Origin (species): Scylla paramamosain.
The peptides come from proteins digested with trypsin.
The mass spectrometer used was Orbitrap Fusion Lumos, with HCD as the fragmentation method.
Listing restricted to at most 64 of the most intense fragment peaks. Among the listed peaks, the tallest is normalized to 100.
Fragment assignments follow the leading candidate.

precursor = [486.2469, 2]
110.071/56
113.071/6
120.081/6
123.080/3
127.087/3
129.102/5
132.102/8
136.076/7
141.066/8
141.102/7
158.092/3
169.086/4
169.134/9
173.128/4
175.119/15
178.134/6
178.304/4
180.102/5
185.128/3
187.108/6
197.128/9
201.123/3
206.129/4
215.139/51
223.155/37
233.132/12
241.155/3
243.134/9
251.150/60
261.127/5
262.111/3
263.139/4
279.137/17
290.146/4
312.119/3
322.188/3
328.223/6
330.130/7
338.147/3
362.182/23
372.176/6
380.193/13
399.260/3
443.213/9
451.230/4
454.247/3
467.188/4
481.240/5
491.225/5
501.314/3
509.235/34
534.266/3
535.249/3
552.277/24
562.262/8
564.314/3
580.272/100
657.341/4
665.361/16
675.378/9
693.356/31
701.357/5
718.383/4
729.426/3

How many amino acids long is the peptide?
Residue count: 8.

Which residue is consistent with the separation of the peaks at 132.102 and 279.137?
The interval measures 147.035 and matches methionine (M) with oxidation, residue mass 147.035.

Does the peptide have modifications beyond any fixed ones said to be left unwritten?
Yes, this peptide has oxidation on M7.

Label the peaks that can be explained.
132.102 (y1 +L) | 279.137 (y2 +M[+15.9949]) | 251.150 (b2 +HL) | 380.193 (b3 +E) | 509.235 (b4 +E) | 580.272 (b5 +A) | 693.356 (b6 +I) | 215.139 (y2-CH4SO) | 261.127 (y2-H2O) | 328.223 (y3-CH4SO) | 399.260 (y4-CH4SO) | 657.341 (y6-CH4SO) | 362.182 (b3-H2O) | 491.225 (b4-H2O) | 562.262 (b5-H2O) | 223.155 (a2) | 481.240 (a4) | 552.277 (a5) | 665.361 (a6) | 454.247 (precursor-CH4SO(2+)) | 185.128 (int. AI) | 243.134 (int. LE) | 312.119 (int. EEA-H2O) | 330.130 (int. EEA) | 372.176 (int. LEE) | 443.213 (int. LEEA) | 110.071 (imm(H))

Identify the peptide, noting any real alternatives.
HLEEAIM[+15.9949]L
Confidence: 99%

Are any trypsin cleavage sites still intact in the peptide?
Missed cleavages: none.

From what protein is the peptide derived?
Cryptocyanin (O3P69_003805, A0AAW0UDB6), residues 103 to 110 (not unique: other genes encoding it, 7).